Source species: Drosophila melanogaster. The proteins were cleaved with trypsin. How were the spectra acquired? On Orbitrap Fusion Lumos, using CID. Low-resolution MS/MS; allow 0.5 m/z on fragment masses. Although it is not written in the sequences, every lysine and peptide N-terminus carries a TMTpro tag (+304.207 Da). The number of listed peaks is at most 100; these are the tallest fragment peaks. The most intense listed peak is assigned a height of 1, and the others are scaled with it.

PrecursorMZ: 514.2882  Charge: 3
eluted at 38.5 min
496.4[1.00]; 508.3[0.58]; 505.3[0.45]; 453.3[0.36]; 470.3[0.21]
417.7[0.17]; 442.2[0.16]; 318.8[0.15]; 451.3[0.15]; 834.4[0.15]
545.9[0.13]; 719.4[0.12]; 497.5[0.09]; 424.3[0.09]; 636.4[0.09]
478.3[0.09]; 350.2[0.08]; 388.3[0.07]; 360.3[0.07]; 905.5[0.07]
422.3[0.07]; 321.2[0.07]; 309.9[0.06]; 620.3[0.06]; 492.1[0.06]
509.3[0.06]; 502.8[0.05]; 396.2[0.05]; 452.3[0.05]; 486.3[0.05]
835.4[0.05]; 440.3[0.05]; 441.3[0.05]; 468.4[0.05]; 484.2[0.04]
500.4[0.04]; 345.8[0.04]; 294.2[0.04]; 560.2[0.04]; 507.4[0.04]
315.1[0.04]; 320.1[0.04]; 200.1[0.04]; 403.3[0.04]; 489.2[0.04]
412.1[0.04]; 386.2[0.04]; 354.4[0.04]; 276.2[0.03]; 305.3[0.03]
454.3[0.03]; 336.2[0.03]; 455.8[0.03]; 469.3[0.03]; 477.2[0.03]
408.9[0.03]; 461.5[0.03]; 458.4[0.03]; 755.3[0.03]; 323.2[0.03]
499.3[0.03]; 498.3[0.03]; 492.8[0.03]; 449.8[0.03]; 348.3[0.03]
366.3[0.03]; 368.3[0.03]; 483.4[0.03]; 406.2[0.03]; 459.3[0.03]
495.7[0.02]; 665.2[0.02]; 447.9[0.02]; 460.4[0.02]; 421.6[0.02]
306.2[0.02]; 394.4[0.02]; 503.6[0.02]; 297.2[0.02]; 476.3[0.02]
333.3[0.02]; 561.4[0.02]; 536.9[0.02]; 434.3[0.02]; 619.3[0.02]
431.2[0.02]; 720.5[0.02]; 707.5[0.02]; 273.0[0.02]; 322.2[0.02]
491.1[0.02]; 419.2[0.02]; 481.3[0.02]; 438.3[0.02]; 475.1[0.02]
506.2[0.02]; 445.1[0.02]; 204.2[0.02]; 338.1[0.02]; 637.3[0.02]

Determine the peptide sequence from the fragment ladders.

The neutral mass is 1539.843 Da for the 3+ precursor at m/z 514.2882.

y series, read from the C-terminus, beginning at water plus a proton (19.018):
y1 451.3: +432.3 = K(+304.21)
y2 508.3: +57.0 = G
y3 636.4: +128.1 = Q
y4 707.5: +71.1 = A
The last y ion falls 833.4 short of MH+, which corresponds to a gap that fits K(+304.21) + P, after taking off the terminal +304.21 (order open)

b series, read from the N-terminus, starting from a proton (1.007):
b2 505.3: +504.3 = a gap that fits A + E, or C + P, or L/I + S, or T + V, after taking off the terminal +304.21 (order open)
b3 620.3: +115.0 = D
b4 719.4: +99.1 = V
b5 834.4: +115.0 = D
b6 905.5: +71.1 = A
The whole peptide (MH+ - H2O) lies 617.3 above the last b ion, matching a gap, left open

From these steps alone: {504.3}DVDAQGK.

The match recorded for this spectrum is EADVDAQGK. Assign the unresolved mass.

- (tmtpro)-EA: calculated 504.287, observed 504.3
The peptide's calculated mass is 1539.839 Da.

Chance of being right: 0.99
Identified fragments:
y1 +K	451.3
y2 +G	508.3
y3 +Q	636.4
y3++	318.8
y4 +A	707.5
b2 +EA	505.3
b3 +D	620.3
b4 +V	719.4
b5 +D	834.4
b5++	417.7
b6 +A	905.5
b6++	453.3
a1	406.2
y1 M+1	452.3
b2 M+1	506.2
y2 M+1	509.3
y3 M+1	637.3
b4 M+1	720.5
b5 M+1	835.4